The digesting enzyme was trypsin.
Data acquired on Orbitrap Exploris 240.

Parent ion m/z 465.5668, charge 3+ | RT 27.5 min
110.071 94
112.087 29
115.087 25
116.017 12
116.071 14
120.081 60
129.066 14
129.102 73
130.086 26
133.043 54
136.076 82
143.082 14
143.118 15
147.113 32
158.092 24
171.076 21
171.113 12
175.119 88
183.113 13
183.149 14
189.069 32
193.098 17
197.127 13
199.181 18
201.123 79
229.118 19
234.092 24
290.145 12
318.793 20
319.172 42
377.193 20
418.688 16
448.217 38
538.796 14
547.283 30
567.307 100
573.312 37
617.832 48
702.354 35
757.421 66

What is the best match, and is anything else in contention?
C[Carbamidomethyl]TGYRPIVESGR [confident]

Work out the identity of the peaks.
[(112.087, "immonium R-NH3"), (133.043, "a1"), (136.076, "immonium Y"), (158.092, "y1-NH3"), (175.119, "y1"), (201.123, "internal VE-CO"), (229.118, "internal VE"), (234.092, "a2"), (319.172, "y3"), (377.193, "internal GYR"), (448.217, "y4"), (538.796, "y9^2"), (547.283, "y5"), (567.307, "y10^2"), (617.832, "y11^2"), (757.421, "y7")]

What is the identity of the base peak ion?
The peak at m/z 567.307 is the ion y10^2, which here means the last 10 residues (GYRPIVESGR), charge 2+.